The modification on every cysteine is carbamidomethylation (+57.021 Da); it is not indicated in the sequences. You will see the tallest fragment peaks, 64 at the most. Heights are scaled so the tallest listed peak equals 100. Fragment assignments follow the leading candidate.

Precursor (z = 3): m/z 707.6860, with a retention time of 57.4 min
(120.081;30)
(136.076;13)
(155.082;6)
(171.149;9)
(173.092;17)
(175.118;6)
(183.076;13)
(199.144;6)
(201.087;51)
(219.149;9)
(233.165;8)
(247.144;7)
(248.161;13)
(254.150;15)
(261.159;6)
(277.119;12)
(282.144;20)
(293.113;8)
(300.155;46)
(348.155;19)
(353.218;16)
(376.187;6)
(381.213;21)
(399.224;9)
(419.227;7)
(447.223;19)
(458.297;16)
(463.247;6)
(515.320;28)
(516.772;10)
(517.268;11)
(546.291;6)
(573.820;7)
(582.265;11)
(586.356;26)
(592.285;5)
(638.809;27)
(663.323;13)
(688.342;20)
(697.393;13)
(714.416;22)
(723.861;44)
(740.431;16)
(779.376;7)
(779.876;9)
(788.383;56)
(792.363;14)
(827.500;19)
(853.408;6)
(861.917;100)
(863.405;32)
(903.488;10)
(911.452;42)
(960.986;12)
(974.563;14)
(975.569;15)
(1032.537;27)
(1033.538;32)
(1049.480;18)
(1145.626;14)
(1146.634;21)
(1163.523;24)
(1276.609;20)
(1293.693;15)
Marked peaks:
* 120.08 = imm. F
* 171.15 = internal-VV-CO
* 173.09 = a2
* 175.12 = y1
* 183.08 = b2-H2O
* 199.14 = internal-VV
* 201.09 = b2
* 219.15 = internal-VF-CO
* 247.14 = internal-VF
* 277.12 = internal-FE
* 282.14 = b3-H2O
* 300.16 = b3
* 348.16 = internal-FEA
* 376.19 = internal-VFE
* 381.21 = b4-H2O
* 399.22 = b4
* 447.22 = internal-VFEA
* 463.25 = y3
* 546.29 = b5
* 582.27 = y9^2+
* 592.29 = y4
* 638.81 = y10^2+
* 663.32 = y5
* 688.34 = y11^2+
* 723.86 = y12^2+
* 779.38 = y13-H2O^2+
* 779.88 = y13-NH3^2+
* 788.38 = y13^2+
* 792.36 = y6
* 853.41 = y14-NH3^2+
* 861.92 = y14^2+
* 863.41 = y7
* 911.45 = y15^2+
* 960.99 = y16^2+
* 1049.48 = y8
* 1163.52 = y9
* 1276.61 = y10
Proposed peptide: EAVVFEAVLNWAEAECKR - 0.99
Theoretical neutral mass: 2120.0361 Da
Precursor error: +0.0 ppm
Explained intensity: 65%
Bonds covered: 15 of 17
Likely interfering peptide: VREEILYELFLQAGPLTK, charge 3, m/z 707.06; its peaks: y2 248.16, y4 458.30, y5 515.32, y6 586.36, y7 714.42, b6 740.43, y8 827.50, b7 903.49, y9 974.56, b8 1032.54, b9 1145.63

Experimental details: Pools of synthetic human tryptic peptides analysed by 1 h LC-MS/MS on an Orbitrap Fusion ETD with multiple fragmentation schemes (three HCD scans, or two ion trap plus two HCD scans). Sample conditions: run type: standard. Fragmented by HCD. Sample: chemically synthesised peptides.